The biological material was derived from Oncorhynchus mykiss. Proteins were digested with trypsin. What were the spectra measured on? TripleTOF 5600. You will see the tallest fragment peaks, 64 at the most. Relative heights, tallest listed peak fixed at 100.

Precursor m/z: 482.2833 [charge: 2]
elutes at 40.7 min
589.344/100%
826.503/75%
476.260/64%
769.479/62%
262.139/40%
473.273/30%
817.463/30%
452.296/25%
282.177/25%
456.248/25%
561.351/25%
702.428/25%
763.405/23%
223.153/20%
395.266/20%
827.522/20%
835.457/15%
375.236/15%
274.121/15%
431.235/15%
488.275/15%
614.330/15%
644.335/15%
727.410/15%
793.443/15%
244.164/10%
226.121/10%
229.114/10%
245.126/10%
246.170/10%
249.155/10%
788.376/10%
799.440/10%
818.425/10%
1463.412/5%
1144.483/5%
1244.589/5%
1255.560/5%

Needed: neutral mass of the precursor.
It is 962.552 Da, since (m/z − 1.00728) × 2 gives that value.

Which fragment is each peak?
262.139 y2 +DK
769.479 y7
826.503 y8 +G
476.260 b5
589.344 b6 +L
702.428 b7 +I
799.440 b8-H2O
561.351 a6
473.273 prec-H2O^2
395.266 internal-PLAL

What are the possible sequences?
HGPLALIDK
P(correct): 99%

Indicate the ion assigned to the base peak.
m/z 589.344 is assigned as b6, that is, the first 6 residues (HGPLAL), charge 1+.

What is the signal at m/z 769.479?
The identity of the m/z 769.479 peak is y7: the last 7 residues (PLALIDK), charge 1+.

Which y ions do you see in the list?
y2, y7 and y8.

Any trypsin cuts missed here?
No.